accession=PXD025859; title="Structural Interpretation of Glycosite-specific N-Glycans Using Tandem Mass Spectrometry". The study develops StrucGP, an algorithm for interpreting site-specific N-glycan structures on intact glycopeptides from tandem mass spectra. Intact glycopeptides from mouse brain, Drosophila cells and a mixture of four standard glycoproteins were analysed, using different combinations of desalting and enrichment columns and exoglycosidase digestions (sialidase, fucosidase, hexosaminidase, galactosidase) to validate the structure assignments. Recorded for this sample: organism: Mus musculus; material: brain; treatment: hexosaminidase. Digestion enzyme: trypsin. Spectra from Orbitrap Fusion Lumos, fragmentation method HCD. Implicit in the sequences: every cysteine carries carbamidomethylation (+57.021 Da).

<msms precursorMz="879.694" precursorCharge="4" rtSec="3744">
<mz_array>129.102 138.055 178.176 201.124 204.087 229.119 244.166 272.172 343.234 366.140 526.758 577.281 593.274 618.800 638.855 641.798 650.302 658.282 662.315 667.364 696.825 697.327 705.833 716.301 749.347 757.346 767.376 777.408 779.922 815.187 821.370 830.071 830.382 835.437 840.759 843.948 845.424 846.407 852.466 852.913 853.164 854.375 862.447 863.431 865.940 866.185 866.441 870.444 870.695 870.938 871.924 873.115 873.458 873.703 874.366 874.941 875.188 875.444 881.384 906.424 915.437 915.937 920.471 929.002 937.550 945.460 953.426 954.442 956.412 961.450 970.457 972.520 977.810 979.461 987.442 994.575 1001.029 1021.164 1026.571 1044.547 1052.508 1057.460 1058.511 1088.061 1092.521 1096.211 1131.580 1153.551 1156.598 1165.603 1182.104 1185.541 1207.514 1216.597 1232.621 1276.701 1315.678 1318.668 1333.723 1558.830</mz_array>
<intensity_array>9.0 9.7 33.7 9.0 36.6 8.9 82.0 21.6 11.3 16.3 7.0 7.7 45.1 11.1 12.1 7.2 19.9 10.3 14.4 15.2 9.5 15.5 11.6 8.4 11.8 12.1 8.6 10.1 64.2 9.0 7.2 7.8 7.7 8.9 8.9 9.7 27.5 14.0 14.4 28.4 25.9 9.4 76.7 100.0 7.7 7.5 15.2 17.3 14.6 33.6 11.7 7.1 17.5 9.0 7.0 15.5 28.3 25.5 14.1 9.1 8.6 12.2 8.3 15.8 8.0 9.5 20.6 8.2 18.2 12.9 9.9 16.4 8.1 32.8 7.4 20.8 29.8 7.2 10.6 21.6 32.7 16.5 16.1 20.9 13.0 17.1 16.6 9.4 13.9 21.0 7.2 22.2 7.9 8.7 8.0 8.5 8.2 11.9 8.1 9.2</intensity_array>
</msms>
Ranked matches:
#1 KFGDDYQVVTTSSSGSGLQPQGPGQGPQQQLVPK (confidence 0.99)
Formula: C152H239N43O53
Calculated mass: 3514.7328 Da
Intensity explained: 39%
Bond coverage: 17 of 33
Precursor neutral mass: 3514.747 Da
Order not shown by the fragments: K1-Q7, G17-L18, P20-Q21, P23-Q25, P27-L31, P33-K34
Peak assignments:
- y2, 244.166
- y15^2, 779.922
- b19^2, 979.461
- b9, 1052.508
- y20^2, 1001.029
- p-H2O^4, 875.188
- p-NH3^4, 875.444
- y21^2, 1044.547
- y22^2, 1088.061
- y9, 994.575
- y23^2, 1131.580
- y19^2, 972.520
- y18^2, 929.002
- y13^2, 667.364
- b12-H2O^2, 662.315
- b18^2 isotope, 915.937
- y12^2, 638.855
- b14-H2O^2, 749.347
- b13-H2O^2, 705.833
- y3, 343.234
- b11-H2O^2, 618.800
- b19-H2O^2, 970.457
- y16^2, 843.948
- b10, 1153.551
- b7, 854.375
- y15, 1558.830
- b18-H2O^2, 906.424
- y1-H2O, 129.102
- y16-NH3^2, 835.437
- b18^2, 915.437
- y12, 1276.701
- y13, 1333.723
- y8, 937.550
- y25^2, 1232.621
- b16^2, 830.382
- b10^2, 577.281
- b16-H2O^2, 821.370
- y24^2, 1182.104
- b9^2, 526.758